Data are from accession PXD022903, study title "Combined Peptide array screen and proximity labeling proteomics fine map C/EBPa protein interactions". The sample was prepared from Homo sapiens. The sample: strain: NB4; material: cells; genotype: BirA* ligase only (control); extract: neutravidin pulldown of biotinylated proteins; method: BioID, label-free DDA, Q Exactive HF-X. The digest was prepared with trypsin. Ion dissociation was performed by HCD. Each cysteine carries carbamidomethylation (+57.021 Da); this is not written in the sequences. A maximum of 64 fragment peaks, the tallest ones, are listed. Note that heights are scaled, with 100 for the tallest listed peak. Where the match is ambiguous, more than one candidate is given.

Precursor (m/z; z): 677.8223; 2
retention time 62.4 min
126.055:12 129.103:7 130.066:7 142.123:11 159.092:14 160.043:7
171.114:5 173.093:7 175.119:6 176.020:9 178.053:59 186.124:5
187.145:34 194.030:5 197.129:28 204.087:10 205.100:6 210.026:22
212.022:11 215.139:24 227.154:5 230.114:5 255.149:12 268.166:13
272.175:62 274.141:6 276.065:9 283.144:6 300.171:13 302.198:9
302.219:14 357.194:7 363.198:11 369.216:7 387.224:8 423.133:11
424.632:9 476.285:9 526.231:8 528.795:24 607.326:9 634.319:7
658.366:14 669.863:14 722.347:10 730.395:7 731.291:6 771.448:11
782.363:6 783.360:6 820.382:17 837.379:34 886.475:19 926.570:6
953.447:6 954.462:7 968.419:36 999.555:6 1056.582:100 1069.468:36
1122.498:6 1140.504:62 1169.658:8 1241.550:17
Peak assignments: 175.119 -> y1, 187.145 -> a2, 197.129 -> b2-H2O, 215.139 -> b2, 268.166 -> b3-H2O, 274.141 -> int. TAT, 363.198 -> y3, 369.216 -> b4-H2O, 387.224 -> b4, 476.285 -> y4, 526.231 -> y9-H2O++, 607.326 -> y5, 722.347 -> y6, 837.379 -> y7, 968.419 -> y8, 1069.468 -> y9, 1122.498 -> y10-H2O, 1140.504 -> y10, 1241.550 -> y11
What it could be:
1. ITATMDDMLSTR - very high
Modifications: none
Precursor mass error: +2.4 ppm
Bonds covered: 10 of 11
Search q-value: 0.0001
Source protein: AT-rich interactive domain-containing protein 1A (ARID1A, O14497)
Species: Homo sapiens